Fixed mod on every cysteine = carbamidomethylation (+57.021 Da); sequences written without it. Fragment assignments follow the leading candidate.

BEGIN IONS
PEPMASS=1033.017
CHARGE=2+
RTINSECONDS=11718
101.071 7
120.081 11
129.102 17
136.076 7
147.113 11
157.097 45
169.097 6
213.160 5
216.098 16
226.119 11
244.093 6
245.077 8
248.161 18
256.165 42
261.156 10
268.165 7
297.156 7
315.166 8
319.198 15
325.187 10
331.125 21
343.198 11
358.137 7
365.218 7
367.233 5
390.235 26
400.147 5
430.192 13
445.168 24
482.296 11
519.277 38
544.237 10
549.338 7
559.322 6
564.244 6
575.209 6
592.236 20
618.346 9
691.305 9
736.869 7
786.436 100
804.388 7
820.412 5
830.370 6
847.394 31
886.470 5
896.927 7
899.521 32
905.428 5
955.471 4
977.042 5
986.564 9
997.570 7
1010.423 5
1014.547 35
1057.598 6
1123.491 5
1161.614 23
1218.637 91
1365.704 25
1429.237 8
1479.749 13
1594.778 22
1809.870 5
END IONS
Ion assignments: y1 +K = 147.113, y2 +T = 248.161, y3 +A = 319.198, y4 +A = 390.235, y5 +E = 519.277, y6 +V = 618.346, y8 +PA = 786.436, y9 +L = 899.521, y10 +D = 1014.547, y11 +F = 1161.614, y12 +G = 1218.637, y13 +F = 1365.704, y14 +N = 1479.749, y15 +D = 1594.778, y17 +SQ = 1809.870, y17^2+ = 905.428, b1 +[Carbamyl]-L = 157.097, b2 +V = 256.165, b3 +S = 343.198, b7 = 847.394, y17-NH3^2+ = 896.927, b3-H2O = 325.187, b7-NH3 = 830.370, a1 = 129.102, int(PA) = 169.097, int(SQ) = 216.098, int(QD) = 244.093, int(PAV) = 268.165, int(VSQ-H2O) = 297.156, int(VSQ) = 315.166, int(SQD) = 331.125, int(QDN) = 358.137, int(VSQD) = 430.192, int(SQDN) = 445.168, imm Q = 101.071, imm F = 120.081
First choice: [Carbamyl]-LVSQDNFGFDLPAVEAATK (99%)
Mods: carbamylation on the N-terminus
Chemical formula: C92H141N23O31
Calculated monoisotopic mass: 2064.0164 Da
Intensity explained: 79%
Backbone bonds with an ion: 17 of 18
Protein: Spectrin beta chain, non-erythrocytic 1 (SPTBN1, Q01082)
Residues whose order the peaks leave open: P12-A13

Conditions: The biological source of the sample is Homo sapiens. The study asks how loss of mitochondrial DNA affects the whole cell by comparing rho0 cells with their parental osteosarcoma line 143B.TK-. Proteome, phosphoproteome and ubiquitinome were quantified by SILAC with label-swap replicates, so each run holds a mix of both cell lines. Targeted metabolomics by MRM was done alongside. The sample: material: cells; strain: 143B.TK- and its rho0 derivative (mixed); method: SILAC labelling, Q Exactive; silac mix: rho0 cells versus parental 143B.TK- cells. Protease for the digest: trypsin. The experiment used HCD for fragmentation.